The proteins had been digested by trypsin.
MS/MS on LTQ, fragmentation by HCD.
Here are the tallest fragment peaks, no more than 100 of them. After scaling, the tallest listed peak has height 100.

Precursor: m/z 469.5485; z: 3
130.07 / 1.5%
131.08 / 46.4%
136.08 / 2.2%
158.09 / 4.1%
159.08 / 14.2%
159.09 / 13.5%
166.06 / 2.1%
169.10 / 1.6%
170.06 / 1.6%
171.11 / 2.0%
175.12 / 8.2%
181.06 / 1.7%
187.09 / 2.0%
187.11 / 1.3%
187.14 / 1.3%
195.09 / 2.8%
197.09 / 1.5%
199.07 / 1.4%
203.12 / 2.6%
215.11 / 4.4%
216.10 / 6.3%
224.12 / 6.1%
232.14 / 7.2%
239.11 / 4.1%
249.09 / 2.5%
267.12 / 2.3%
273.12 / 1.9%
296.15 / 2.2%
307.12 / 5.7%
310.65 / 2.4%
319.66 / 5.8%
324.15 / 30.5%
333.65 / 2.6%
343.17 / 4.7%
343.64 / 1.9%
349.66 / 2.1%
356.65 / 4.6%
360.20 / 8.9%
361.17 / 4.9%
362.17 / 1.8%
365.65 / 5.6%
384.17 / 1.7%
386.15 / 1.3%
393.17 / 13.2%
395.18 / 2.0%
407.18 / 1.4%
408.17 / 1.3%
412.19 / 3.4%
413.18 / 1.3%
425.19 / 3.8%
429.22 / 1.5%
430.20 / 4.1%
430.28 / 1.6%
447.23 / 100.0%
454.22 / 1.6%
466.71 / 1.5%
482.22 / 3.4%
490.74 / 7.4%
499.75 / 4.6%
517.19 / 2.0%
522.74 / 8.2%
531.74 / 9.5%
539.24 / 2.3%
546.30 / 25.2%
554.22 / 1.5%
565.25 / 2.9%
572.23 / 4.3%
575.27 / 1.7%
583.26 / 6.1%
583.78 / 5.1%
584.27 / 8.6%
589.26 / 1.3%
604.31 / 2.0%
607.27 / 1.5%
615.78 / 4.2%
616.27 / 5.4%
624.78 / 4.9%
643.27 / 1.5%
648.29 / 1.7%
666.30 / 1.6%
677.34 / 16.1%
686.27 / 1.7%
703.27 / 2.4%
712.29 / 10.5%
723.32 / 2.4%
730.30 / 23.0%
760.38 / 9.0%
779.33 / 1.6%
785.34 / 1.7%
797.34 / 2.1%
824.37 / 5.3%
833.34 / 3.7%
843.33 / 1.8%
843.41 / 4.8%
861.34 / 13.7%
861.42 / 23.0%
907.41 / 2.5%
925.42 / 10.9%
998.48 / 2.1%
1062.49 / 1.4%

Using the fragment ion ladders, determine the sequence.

Neutral mass 1405.624 Da (precursor m/z 469.5485, 3+).

Stepping through the y ions from the C-terminus, beginning from water plus a proton (19.018):
y1 175.12: +156.10 = R
y2 232.14: +57.02 = G
y3 360.20: +128.06 = Q
y4 447.23: +87.03 = S
y5 546.30: +99.07 = V
y6 677.34: +131.04 = M
y7 824.37: +147.03 = M(+15.99)
y8 925.42: +101.05 = T
y9 1062.49: +137.07 = H
From the final y ion to the full peptide (MH+): 344.14 = residues not identified by this step

Reading from the N-terminal end, the b series starts at a proton (1.007):
b2 159.08: +158.07 = possibly A + S, or G + T
b4 482.22: +323.14 = possibly H + W
b5 583.26: +101.04 = T
b6 730.30: +147.04 = M(+15.99)
b7 861.34: +131.04 = M

Joining the ladders at b 159.08 and y 1062.49: 186.07 = W

These steps get as far as [gap 158.07]WHTM(+15.99)MVSQGR, leaving the gaps open.

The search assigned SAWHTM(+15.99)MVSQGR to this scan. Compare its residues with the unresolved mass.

- SA: calculated 158.069, observed 158.07
Peptide mass: 1405.623 Da (calculated).

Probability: 99%
Peak annotations: 447.23 [y4] | 131.08 [a2] | 324.15 [int. WH] | 546.30 [y5] | 730.30 [b6] | 861.42 [y8-CH4SO] | 677.34 [y6] | 159.08 [b2] | 861.34 [b7] | 159.09 [Imm-W] | 925.42 [y8] | 712.29 [b6-H2O] | 531.74 [y9++] | 760.38 [y7-CH4SO] | 360.20 [y3] | 175.12 [y1] | 522.74 [y9-H2O++] | 232.14 [y2] | 216.10 [int. SQ] | 583.26 [b5] | 224.12 [y4++] | 365.65 [b6++] | 616.27 [y10-NH3++] | 824.37 [y7] | 624.78 [y10++] | 343.17 [y3-NH3] | 356.65 [b6-H2O++] | 499.75 [y9-CH4SO++] | 215.11 [y2-NH3] | 572.23 [int. WHTM(+15.99)] | 615.78 [y10-H2O++] | 239.11 [int. HT] | 158.09 [y1-NH3] | 430.20 [y4-NH3] | 425.19 [int. WHT] | 833.34 [a7] | 482.22 [b4] | 565.25 [b5-H2O] | 907.41 [y8-H2O] | 249.09 [int. TM(+15.99)] | 296.15 [int. WH-CO] | 998.48 [y9-CH4SO] | 797.34 [b7-CH4SO] | 517.19 [int. HTM(+15.99)M] | 395.18 [int. AWH] | 273.12 [int. SQG] | 843.33 [b7-H2O] | 169.10 [int. VS-H2O] | 454.22 [a4] | 666.30 [b6-CH4SO] | 429.22 [y4-H2O] | 1062.49 [y9] | 407.18 [int. WHT-H2O] | 187.11 [int. VS] | 386.15 [int. HTM(+15.99)]